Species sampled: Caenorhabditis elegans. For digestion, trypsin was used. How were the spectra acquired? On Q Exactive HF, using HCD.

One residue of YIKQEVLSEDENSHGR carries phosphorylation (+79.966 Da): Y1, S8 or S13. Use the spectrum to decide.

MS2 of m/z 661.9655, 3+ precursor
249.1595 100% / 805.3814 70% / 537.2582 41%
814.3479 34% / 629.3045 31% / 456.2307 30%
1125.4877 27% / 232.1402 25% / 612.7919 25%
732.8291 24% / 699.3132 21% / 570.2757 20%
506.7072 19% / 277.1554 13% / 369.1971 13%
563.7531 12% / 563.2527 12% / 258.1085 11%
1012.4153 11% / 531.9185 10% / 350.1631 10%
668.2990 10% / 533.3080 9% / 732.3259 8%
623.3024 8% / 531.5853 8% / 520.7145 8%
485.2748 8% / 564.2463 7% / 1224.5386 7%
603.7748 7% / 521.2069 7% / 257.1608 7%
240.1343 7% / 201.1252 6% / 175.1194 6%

Modification at S8 explains y(4) at 456.2307, y(6) at 699.3132 and y(7) at 814.3479; modification at S13 does not. S8, not Y1, is consistent with b(2) at 277.1554 and b(4) at 533.3080. The modification sits at S8, so the peptide is YIKQEVLS[Phospho]EDENSHGR.

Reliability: near certain
Assignments:
y(1) 175.1194
y(2) 232.1402
a(2) 249.1595
internal-KQ 257.1608
internal-QE 258.1085
b(2) 277.1554
y(6)²⁺ 350.1631
y(3) 369.1971
y(4) 456.2307
internal-KQEV 485.2748
y(9)-H3PO4²⁺ 506.7072
b(4) 533.3080
y(10)-H3PO4²⁺ 563.2527
y(10)-H3PO4²⁺ M+1 563.7531
y(5) 570.2757
y(11)-H3PO4²⁺ 612.7919
parent-H3PO4³⁺ 629.3045
y(6) 699.3132
y(14)-H3PO4²⁺ 805.3814
y(7) 814.3479
y(9)-H3PO4 1012.4153
y(10)-H3PO4 1125.4877